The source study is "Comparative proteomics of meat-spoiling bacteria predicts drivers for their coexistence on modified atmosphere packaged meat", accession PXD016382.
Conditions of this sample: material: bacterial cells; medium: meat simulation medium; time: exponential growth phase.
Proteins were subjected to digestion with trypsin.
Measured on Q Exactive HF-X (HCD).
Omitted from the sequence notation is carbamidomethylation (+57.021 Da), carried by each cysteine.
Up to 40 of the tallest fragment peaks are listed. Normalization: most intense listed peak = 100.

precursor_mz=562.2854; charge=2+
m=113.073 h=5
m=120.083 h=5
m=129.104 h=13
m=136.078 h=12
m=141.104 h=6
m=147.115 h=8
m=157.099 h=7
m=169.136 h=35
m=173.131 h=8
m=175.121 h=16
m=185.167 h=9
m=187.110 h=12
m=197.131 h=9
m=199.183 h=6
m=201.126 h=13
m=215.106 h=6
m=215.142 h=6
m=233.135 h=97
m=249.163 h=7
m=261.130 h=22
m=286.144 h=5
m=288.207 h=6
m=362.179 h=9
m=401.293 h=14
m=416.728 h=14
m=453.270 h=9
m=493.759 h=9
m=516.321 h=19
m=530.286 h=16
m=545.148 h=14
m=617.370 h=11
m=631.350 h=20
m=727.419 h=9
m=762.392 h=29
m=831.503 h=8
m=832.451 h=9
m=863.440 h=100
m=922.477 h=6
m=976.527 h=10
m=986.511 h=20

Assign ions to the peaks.
y1: 175.121
b2-CH4SO: 197.131
int IT: 215.142
a2: 233.135
b2: 261.130
y2: 288.207
b3: 362.179
y3: 401.293
y4: 516.321
precursor-CH4SO++: 530.286
y5: 631.350
y6: 762.392
y7: 863.440
y8: 976.527

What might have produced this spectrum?
  M[Oxidation]ITMDDIIR, secure, 99%